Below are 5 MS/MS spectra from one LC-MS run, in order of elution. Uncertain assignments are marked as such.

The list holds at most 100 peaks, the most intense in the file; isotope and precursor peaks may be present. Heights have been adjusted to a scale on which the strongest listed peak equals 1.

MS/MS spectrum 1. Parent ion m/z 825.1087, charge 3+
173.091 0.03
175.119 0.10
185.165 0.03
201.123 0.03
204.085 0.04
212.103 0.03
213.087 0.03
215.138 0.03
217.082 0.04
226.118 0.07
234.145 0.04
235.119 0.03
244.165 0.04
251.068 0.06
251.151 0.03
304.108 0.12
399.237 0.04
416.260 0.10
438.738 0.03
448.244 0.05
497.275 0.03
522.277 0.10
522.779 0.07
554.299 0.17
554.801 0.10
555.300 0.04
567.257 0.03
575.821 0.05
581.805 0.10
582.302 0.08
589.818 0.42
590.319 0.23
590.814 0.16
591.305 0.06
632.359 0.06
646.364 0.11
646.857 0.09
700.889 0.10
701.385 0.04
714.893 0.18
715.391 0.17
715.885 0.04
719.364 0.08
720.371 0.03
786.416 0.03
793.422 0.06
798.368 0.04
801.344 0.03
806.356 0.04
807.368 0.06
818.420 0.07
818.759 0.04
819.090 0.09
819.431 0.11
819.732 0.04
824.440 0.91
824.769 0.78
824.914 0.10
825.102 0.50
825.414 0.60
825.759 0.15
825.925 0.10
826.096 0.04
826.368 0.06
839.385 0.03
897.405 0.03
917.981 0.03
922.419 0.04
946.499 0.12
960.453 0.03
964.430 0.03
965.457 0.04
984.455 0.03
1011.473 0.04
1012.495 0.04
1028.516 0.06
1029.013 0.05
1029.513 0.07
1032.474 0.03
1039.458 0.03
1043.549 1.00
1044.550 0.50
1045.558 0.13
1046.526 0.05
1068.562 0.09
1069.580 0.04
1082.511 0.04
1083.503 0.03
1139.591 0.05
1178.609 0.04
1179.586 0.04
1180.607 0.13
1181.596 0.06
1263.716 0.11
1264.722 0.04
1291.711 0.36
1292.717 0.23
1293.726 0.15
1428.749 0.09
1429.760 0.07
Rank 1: RLEGTHVTVNALHPGAVSTDLQR at M+2 (confidence 99%)
Residues whose order the peaks leave open: R1-E3, G4-V7, T8-V9, G15-V17, S18-D20, L21-Q22
Explained peaks: 175.119 y1; 416.260 y3; 719.364 y6; 946.499 y9; 1043.549 y10; 522.277 y10(2+); 1180.607 y11; 399.237 b3; 793.422 b7; 497.275 b9(2+); 554.299 b10(2+); 1178.609 b11; 589.818 b11(2+); 1291.711 b12; 646.364 b12(2+); 1428.749 b13; 714.893 b13(2+); 1028.516 b20(2+); 581.805 y11-H2O(2+); 438.738 b8-H2O(2+); 1263.716 a12; 824.440 precursor(3+); 201.123 internal VT; 217.082 internal TD; 226.118 internal PGA; 235.119 internal HP; 251.151 internal LH; 522.779 y10(2+) iso1; 554.801 b10(2+) iso1; 555.300 b10(2+) iso2; 582.302 y11-H2O(2+) iso1; 590.319 b11(2+) iso1; 715.391 b13(2+) iso1; 720.371 y6 iso1; 824.769 precursor(3+) iso1; 825.102 precursor(3+) iso2; 1029.013 b20(2+) iso1; 1029.513 b20(2+) iso2; 1044.550 y10 iso1; 1045.558 y10 iso2; 1264.722 a12 iso1; 1292.717 b12 iso1; 1293.726 b12 iso2; 1429.760 b13 iso1

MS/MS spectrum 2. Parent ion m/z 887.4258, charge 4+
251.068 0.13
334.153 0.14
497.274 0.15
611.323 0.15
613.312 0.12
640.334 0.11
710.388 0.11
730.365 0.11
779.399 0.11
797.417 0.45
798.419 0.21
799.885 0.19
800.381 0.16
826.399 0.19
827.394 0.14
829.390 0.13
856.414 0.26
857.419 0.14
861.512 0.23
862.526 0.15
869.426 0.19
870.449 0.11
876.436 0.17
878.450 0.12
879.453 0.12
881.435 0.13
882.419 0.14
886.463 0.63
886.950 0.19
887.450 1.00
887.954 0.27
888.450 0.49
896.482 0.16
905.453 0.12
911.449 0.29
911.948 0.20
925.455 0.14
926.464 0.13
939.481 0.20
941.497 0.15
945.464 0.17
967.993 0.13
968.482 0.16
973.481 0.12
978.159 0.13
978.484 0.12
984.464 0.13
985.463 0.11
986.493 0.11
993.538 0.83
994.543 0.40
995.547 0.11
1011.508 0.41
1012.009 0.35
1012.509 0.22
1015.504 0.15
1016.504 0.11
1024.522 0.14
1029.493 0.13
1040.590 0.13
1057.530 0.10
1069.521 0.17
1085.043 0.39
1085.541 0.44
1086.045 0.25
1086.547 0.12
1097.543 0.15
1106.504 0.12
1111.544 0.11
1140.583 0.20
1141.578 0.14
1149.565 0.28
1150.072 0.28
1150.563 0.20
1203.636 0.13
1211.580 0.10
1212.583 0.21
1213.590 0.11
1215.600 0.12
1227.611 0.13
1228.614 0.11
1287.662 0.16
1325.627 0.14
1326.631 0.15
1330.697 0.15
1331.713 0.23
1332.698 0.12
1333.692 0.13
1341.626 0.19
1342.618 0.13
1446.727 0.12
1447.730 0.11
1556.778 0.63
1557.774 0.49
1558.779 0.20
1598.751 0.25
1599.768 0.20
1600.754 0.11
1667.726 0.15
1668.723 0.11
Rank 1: GGVQC(cam)LVLDR(cit)EPFEAYIGSLEDLQTDKYSDK (confidence 25%) or GGVQC(cam)LVLDREPFEAYIGSLEDLQTDKYSDK at M+1 (confidence 15%)
The 1 Da shift has two readings: isotope or deamidation.
Explained peaks (first sequence): 640.334 y5; 856.414 y7; 984.464 y8; 1097.543 y9; 1212.583 y10; 1341.626 y11; 1598.751 y14; 799.885 y14(2+); 973.481 y17(2+); 1111.544 y19(2+); 978.159 y25(3+); 1325.627 b12; 1029.493 y18-NH3(2+); 1215.600 y21-H2O(2+); 925.455 b9-NH3; 1211.580 b11-NH3; 800.381 y14(2+) iso1; 857.419 y7 iso1; 926.464 b9-NH3 iso1; 985.463 y8 iso1; 1213.590 y10 iso1; 1326.631 b12 iso1; 1342.618 y11 iso1

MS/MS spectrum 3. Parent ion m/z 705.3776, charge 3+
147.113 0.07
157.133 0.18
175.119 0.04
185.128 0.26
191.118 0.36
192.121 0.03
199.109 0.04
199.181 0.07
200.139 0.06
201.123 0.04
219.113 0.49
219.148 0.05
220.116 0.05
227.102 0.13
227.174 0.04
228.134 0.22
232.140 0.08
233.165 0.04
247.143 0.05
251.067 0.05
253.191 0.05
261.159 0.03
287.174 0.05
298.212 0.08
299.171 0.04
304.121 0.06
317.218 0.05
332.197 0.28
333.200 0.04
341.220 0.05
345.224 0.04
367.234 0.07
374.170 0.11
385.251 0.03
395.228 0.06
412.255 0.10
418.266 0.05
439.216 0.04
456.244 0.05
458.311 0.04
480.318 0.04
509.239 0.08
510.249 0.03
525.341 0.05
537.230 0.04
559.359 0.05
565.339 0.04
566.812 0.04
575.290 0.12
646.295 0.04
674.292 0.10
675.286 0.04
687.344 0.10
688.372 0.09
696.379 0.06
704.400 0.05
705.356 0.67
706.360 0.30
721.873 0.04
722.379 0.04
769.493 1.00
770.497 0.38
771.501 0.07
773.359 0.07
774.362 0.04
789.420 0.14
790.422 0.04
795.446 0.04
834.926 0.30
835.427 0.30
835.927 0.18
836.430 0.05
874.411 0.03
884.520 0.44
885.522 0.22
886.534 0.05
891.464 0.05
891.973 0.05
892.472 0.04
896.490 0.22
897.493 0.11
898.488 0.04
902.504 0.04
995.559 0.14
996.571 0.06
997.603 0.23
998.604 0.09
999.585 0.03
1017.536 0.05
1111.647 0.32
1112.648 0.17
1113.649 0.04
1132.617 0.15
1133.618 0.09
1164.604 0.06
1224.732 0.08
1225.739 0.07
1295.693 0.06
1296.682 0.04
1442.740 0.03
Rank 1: AFLLPEFYHVTVMFTGIK at M+1 (confidence 99%)
Residues whose order the peaks leave open: A1-F2, P5-E6, F7-Y8, G16-I17
Explained peaks: 147.113 y1; 317.218 y3; 418.266 y4; 565.339 y5; 696.379 y6; 795.446 y7; 896.490 y8; 995.559 y9; 1132.617 y10; 566.812 y10(2+); 1442.740 y12; 721.873 y12(2+); 834.926 y14(2+); 891.464 y15(2+); 219.113 b2; 332.197 b3; 201.123 y4-NH3(2+); 191.118 a2; 374.170 internal PEF; 537.230 internal PEFY; 674.292 internal PEFYH; 773.359 internal PEFYHV; 192.121 a2 iso1; 220.116 b2 iso1; 333.200 b3 iso1; 722.379 y12(2+) iso1; 774.362 internal PEFYHV iso1; 835.427 y14(2+) iso1; 835.927 y14(2+) iso2; 836.430 y14(2+) iso3; 891.973 y15(2+) iso1; 892.472 y15(2+) iso2; 897.493 y8 iso1; 996.571 y9 iso1; 1133.618 y10 iso1

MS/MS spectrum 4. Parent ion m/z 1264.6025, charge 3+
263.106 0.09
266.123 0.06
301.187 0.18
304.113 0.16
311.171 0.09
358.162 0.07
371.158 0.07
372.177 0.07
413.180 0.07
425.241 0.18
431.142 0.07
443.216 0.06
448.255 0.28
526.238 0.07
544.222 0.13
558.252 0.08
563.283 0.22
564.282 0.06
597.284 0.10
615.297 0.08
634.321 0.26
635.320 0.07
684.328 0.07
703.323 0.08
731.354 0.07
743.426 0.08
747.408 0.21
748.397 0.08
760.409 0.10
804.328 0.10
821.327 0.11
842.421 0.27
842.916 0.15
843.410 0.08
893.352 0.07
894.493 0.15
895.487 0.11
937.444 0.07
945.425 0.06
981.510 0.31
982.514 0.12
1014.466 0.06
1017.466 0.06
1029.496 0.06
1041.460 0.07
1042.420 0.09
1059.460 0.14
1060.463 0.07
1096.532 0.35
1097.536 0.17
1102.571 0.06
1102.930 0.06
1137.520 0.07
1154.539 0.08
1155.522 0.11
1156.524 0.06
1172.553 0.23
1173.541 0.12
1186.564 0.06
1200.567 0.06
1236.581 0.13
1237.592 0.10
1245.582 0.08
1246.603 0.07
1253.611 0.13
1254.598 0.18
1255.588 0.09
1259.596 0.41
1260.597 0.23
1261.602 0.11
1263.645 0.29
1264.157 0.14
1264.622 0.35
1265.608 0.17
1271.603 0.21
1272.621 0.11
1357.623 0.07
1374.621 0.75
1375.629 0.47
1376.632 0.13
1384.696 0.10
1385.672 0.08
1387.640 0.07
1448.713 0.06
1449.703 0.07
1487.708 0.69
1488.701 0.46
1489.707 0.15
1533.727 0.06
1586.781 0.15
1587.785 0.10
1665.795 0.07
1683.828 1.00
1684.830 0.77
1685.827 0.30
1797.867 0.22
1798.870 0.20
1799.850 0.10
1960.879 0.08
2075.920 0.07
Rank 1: IEEATASENNLVLEDADYNPVLDYDSYLADFGPK at M+1 (confidence 80%) or IEEATASENNLVLEDADYN(deam)PVLDYDSYLADFGPK (confidence 10%)
The 1 Da shift has two readings: isotope or deamidation.
Explained peaks (first sequence): 301.187 y3; 448.255 y4; 563.283 y5; 634.321 y6; 747.408 y7; 372.177 b3; 443.216 b4; 615.297 b6; 945.425 b9; 1059.460 b10; 1172.553 b11; 1271.603 b12; 1384.696 b13; 597.284 b6-H2O; 684.328 b7-H2O; 1041.460 b10-H2O; 1042.420 b10-NH3; 1154.539 b11-H2O; 1155.522 b11-NH3; 1253.611 b12-H2O; 1254.598 b12-NH3; 1960.879 b18-NH3; 311.171 internal NPV; 358.162 internal LED; 425.241 internal PVLD; 431.142 internal EDAD; 564.282 y5 iso1; 635.320 y6 iso1; 1060.463 b10 iso1; 1156.524 b11-NH3 iso1

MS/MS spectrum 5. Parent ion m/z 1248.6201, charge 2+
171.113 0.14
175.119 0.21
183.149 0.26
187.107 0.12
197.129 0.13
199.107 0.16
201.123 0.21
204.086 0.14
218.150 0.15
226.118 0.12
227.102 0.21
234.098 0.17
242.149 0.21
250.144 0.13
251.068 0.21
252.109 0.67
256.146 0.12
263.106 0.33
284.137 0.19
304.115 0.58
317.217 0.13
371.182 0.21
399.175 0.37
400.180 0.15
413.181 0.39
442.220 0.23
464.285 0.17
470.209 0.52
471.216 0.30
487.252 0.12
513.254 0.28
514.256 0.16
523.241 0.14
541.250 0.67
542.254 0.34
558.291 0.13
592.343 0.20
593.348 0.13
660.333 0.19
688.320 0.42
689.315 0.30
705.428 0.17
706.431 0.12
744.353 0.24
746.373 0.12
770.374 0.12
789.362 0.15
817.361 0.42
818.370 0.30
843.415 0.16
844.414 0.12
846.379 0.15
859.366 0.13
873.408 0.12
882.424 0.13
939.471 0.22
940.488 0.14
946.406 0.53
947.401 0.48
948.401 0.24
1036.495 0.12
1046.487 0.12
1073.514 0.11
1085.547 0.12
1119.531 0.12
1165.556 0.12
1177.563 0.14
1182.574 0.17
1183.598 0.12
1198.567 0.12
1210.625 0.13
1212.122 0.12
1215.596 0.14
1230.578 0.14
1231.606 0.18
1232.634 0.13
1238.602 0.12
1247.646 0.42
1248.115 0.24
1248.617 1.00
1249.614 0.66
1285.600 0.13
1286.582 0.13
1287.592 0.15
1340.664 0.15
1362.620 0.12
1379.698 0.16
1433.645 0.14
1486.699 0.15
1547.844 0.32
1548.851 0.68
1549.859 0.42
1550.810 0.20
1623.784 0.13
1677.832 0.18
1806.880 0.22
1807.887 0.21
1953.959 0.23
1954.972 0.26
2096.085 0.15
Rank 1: GGHFAAFEEPELFAADVIQFVAK at M+3 (confidence 99%)
Residues whose order the peaks leave open: G1-H3, P10-V17, A22-K23
Explained peaks: 218.150 y2; 317.217 y3; 464.285 y4; 592.343 y5; 705.428 y6; 1547.844 y14; 252.109 b3; 399.175 b4; 470.209 b5; 541.250 b6; 688.320 b7; 817.361 b8; 946.406 b9; 201.123 y2-NH3; 234.098 b3-H2O; 523.241 b6-H2O; 1165.556 b22-NH3(2+); 371.182 a4; 442.220 a5; 513.254 a6; 789.362 a8; 1238.602 precursor-NH3(2+); 487.252 internal PELF; 558.291 internal PELFA; 400.180 b4 iso1; 471.216 b5 iso1; 514.256 a6 iso1; 542.254 b6 iso1; 593.348 y5 iso1; 706.431 y6 iso1; 818.370 b8 iso1; 1548.851 y14 iso1; 1549.859 y14 iso2

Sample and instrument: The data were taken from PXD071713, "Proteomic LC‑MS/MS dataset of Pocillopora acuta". The biological material was derived from Pocillopora acuta. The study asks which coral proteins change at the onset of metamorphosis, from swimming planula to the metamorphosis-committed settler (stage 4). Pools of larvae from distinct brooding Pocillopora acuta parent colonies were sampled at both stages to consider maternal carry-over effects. Sample details: material: whole larvae (pool of 10); time: stage 4 settler. Digestion of the proteins employed trypsin. Fragment spectra were generated by HCD and measured on Q Exactive HF.